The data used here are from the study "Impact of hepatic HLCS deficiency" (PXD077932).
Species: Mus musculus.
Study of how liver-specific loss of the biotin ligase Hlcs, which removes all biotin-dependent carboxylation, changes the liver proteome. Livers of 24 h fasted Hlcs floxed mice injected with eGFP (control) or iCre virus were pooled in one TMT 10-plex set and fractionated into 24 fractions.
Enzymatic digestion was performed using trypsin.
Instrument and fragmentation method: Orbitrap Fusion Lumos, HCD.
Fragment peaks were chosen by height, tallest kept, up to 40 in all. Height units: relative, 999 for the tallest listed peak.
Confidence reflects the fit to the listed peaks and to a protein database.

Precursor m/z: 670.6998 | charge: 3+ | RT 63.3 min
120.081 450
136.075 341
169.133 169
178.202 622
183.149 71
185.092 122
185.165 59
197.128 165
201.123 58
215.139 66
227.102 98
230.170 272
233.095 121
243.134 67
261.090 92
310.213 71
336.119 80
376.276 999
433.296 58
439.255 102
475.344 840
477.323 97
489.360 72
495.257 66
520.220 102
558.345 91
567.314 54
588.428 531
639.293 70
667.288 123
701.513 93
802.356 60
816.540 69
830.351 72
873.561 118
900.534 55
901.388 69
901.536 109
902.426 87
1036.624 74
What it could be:
1) EMFPVIEQYGDILVK(+229.16) (99%)
Modifications: a TMT 6/10/11-plex tag on K15 | Theoretical neutral mass: 2009.0746 Da | Explained intensity: 69% | Bonds covered: 8 of 14 | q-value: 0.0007 | Order taken from the database: E1-M2, F3-Q8
Interpreted peaks:
- 376.276: y1
- 475.344: y2
- 588.428: y3
- 701.513: y4
- 816.540: y5
- 873.561: y6
- 1036.624: y7
- 261.090: b2
- 233.095: a2
- 169.133: internal PV-CO
- 197.128: internal PV
- 215.139: internal IE-CO
- 243.134: internal IE
- 310.213: internal PVI
- 336.119: internal YGD
- 439.255: internal PVIE
- 567.314: internal PVIEQ
- 120.081: immonium F
- 136.075: immonium Y
- 230.170: whole tag